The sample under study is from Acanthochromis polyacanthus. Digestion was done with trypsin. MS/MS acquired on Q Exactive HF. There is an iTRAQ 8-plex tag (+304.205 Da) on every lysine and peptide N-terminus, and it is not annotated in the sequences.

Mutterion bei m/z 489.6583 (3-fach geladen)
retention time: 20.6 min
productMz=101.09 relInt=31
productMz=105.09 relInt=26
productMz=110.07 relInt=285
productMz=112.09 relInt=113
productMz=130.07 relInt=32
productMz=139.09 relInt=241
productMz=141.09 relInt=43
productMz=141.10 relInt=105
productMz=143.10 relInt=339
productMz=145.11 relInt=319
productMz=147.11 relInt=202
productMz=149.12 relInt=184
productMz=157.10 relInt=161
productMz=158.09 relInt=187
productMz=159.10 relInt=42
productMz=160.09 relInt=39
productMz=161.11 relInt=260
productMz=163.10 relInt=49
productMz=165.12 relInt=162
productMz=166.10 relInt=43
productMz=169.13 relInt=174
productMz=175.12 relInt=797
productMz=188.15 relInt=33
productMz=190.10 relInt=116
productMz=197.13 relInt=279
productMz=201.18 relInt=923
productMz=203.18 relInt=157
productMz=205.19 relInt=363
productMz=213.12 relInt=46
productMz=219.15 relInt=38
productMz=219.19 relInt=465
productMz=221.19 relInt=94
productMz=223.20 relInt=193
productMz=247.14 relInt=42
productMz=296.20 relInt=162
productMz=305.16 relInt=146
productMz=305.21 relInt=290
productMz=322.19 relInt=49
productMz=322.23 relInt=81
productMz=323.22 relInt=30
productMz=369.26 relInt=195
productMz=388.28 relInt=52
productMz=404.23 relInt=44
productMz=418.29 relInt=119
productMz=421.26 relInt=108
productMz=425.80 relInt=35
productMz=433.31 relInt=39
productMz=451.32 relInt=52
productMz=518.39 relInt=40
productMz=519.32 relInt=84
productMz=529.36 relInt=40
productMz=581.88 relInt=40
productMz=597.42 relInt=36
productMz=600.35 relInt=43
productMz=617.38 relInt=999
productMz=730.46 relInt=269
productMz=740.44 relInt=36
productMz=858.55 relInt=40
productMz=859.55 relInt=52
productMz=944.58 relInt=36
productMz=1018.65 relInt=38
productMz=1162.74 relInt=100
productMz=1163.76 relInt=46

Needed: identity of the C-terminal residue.
Arginine, written R.

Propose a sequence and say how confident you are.
KIPVVFR
Conf.: confident, 99%

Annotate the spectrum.
112.09: immonium R-NH3 | 158.09: y1-NH3 | 175.12: y1 | 296.20: internal PVV | 305.16: y2-NH3 | 305.21: cleaved tag | 322.19: y2 | 369.26: b1++ | 404.23: y3-NH3 | 421.26: y3 | 425.80: b2++ | 600.35: y5-NH3 | 617.38: y5 | 730.46: y6

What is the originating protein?
S-formylglutathione hydrolase (A0A3Q1EC95), residues 247 to 253.